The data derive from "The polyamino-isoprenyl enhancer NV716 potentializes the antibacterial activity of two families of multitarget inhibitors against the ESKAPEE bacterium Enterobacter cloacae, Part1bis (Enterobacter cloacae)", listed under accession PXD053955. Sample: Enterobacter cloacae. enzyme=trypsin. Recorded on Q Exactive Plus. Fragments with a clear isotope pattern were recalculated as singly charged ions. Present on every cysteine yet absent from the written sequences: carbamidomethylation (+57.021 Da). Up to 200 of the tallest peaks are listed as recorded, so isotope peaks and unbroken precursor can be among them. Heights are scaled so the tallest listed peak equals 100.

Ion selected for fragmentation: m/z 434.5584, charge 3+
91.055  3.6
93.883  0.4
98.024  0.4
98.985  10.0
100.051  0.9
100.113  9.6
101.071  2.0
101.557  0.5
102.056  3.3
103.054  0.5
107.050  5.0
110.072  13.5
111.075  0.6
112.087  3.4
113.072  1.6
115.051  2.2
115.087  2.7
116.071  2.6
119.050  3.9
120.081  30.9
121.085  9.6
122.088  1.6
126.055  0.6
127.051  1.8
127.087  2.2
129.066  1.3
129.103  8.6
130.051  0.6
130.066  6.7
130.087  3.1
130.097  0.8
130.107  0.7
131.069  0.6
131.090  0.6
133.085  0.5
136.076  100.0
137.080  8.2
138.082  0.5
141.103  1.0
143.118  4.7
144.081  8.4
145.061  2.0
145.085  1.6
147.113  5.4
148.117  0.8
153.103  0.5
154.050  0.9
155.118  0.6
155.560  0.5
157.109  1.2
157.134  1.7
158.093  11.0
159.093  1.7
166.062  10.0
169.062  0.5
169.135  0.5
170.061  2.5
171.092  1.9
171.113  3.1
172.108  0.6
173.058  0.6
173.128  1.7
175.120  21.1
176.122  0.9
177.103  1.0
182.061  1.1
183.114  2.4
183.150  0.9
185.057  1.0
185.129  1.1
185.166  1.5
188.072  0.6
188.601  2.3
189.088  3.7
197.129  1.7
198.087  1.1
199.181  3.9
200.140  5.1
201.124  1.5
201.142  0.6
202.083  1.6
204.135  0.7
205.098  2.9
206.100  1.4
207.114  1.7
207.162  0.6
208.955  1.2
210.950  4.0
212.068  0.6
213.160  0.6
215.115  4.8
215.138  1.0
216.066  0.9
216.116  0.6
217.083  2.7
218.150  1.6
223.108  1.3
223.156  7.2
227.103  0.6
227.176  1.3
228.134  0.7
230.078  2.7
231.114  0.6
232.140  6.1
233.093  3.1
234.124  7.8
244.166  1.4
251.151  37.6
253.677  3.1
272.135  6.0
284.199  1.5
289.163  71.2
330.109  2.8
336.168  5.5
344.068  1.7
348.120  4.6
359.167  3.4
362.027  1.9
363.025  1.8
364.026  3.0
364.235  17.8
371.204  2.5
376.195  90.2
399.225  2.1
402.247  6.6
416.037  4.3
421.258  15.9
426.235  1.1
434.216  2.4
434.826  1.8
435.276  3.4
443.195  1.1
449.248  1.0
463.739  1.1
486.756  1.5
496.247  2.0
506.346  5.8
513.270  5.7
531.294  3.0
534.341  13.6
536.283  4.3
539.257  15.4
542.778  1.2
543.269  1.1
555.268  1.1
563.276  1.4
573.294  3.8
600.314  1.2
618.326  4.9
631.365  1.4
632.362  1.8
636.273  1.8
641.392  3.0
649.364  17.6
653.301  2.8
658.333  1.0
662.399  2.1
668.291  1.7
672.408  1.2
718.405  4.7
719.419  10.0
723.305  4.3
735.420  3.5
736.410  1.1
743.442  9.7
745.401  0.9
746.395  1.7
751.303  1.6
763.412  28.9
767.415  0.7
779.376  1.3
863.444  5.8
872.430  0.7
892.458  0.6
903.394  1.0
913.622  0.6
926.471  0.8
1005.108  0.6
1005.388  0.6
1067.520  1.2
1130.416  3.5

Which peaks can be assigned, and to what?
175.120 y1 +R, 232.140 y2 +G, 289.163 y3 +G, 376.195 y4 +S, 188.601 y4^2, 539.257 y5 +Y, 653.301 y6 +N, 251.151 b2 +IH, 364.235 b3 +I, 421.258 b4 +G, 534.341 b5 +L, 649.364 b6 +D, 763.412 b7 +N, 926.471 b8 +Y, 463.739 b8^2, 157.109 y1-H2O, 158.093 y1-NH3, 215.115 y2-NH3, 272.135 y3-NH3, 359.167 y4-NH3, 636.273 y6-NH3, 751.303 y7-NH3, 745.401 b7-H2O, 555.268 b11-H2O^2, 223.156 a2, 506.346 a5, 735.420 a7, 115.051 internal GG, 127.051 internal SG-H2O, 143.118 internal IG-CO, 145.061 internal SG, 171.113 internal IG, 202.083 internal SGG, 230.078 internal DN, 284.199 internal IGL, 399.225 internal IGLD, 110.072 immonium H, 112.087 immonium R-NH3, 136.076 immonium Y, 111.075 immonium H M+1, 137.080 immonium Y M+1, 138.082 immonium Y M+2, 176.122 y1 M+1, 216.116 y2-NH3 M+1

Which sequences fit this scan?
- IHIGLDNYSGGR | 99%

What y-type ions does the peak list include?
y1, y2, y3, y4, y5 and y6.

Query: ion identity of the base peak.
Identity of m/z 136.076: immonium Y - the immonium ion of tyrosine.